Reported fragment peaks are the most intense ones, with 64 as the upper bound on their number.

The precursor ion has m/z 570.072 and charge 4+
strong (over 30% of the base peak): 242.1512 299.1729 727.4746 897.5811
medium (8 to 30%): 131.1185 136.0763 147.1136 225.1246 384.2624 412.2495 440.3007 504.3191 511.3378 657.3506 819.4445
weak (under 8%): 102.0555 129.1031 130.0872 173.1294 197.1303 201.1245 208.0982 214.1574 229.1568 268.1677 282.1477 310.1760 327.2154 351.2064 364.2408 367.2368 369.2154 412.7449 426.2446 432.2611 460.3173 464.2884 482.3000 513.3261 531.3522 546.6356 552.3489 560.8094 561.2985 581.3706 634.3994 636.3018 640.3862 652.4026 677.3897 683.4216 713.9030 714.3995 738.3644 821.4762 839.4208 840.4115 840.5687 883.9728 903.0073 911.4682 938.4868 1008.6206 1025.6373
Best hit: RLGLAEGT[Dehydrated]ALPRPVVEYYYK (fairly confident)
Formula: C107H165N27O28 | Intensity explained: 21% | Cleavages seen: 10 of 19 | Protein: Phosphoribosylaminoimidazole-succinocarboxamide synthase (purC, A0A1M6IVI9) | Protein positions: 104-123 | Measured neutral mass: 2276.259 Da
Annotation: immonium Y = 136.0763, b4 = 440.3007, y10++ = 657.3506, b5 = 511.3378, y14++ = 819.4445, y1 = 147.1136, immonium E = 102.0555, y1-H2O = 129.1031, y15++ = 883.9728, b3 = 327.2154, y2 = 310.1760, b16++ = 821.4762, y11++ iso1 = 714.3995, y1-NH3 = 130.0872, b17++ = 903.0073, b6 = 640.3862, y14+++ = 546.6356, y11++ = 713.9030, y4 = 636.3018, b9++ = 426.2446

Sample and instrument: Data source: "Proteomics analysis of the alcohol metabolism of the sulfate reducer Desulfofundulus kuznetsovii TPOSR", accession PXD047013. The sample material stems from Desulfofundulus sp. TPOSR. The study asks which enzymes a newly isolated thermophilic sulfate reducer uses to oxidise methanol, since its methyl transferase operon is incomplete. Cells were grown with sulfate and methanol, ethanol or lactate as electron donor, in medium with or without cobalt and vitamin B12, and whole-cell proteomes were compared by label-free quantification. Sample conditions: strain: TPOSR (DSM 110707); genome: GCF_011393055.1; material: cells; treatment: lactate (20 mM) as electron donor; time: mid-exponential phase. Proteolytic enzyme: trypsin. MS instrument: Orbitrap Exploris 480 | fragmentation: HCD.